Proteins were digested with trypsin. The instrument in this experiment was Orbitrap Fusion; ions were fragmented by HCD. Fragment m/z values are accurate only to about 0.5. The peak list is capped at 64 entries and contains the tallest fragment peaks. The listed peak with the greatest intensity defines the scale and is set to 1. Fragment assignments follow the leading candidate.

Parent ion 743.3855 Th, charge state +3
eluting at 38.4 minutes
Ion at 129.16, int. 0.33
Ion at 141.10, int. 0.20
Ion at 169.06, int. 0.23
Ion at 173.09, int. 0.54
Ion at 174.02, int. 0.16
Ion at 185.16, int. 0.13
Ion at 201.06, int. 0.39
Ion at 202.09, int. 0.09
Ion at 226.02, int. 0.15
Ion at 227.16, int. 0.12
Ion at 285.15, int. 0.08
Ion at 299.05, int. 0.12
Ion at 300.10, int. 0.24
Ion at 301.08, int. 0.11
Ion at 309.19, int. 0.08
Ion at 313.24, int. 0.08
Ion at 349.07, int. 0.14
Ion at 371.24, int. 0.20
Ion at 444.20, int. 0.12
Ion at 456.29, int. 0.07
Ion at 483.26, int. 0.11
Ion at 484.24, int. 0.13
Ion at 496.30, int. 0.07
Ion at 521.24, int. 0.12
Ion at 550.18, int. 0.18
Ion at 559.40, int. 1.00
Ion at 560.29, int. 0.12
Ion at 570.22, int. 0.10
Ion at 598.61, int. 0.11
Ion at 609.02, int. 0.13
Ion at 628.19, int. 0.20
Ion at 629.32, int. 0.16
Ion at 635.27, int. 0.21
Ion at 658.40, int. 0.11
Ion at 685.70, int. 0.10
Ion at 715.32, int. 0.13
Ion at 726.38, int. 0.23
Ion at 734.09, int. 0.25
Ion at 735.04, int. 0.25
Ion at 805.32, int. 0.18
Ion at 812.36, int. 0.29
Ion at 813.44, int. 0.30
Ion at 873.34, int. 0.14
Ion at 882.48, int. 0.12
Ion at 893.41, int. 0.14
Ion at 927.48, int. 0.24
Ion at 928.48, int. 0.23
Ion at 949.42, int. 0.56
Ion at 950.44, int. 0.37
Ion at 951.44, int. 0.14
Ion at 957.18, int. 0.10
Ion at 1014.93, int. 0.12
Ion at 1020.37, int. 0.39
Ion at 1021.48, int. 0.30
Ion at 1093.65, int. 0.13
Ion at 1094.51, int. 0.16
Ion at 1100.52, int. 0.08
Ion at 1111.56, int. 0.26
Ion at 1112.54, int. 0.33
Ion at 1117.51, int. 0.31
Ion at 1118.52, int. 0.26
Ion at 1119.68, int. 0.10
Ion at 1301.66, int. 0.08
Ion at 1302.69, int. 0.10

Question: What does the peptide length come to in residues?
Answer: 23 residues long.

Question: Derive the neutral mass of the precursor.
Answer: Taking the proton mass 1.00728 off the m/z and then multiplying by 3 gives 2227.135 Da.

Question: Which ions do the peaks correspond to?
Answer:
349.07: y3 +SDK
521.24: y5 +TA
635.27: y6 +N
805.32: y8 +AV
949.42: y10 +GS
1020.37: y11 +A
1117.51: y12 +P
559.40: y12++
1301.66: y14 +PS
873.34: y18++
1014.93: y21++ +VAL
201.06: b2 +SL
300.10: b3 +V
371.24: b4 +A
484.24: b5 +L
812.36: b8 +KAE
927.48: b9 +D
1111.56: b11 +PS
129.16: y1-H2O
1100.52: y12-NH3
1094.51: b11-NH3
173.09: a2
456.29: a5
950.44: y10 isotope
1021.48: y11 isotope
1118.52: y12 isotope

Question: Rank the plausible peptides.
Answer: SLVALKAEDPSPAGSAVNTASDK [99%]

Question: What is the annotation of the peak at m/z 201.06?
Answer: m/z 201.06 is labelled b2, which refers to the first 2 residues (SL), charge 1+.

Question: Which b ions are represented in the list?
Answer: b2, b3, b4, b5, b8, b9 and b11.

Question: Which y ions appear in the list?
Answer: y3, y5, y6, y8, y10, y11, y12, y14, y18 and y21.

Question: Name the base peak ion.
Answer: m/z 559.40, ion y12++, the last 12 residues (PAGSAVNTASDK), charge 2+.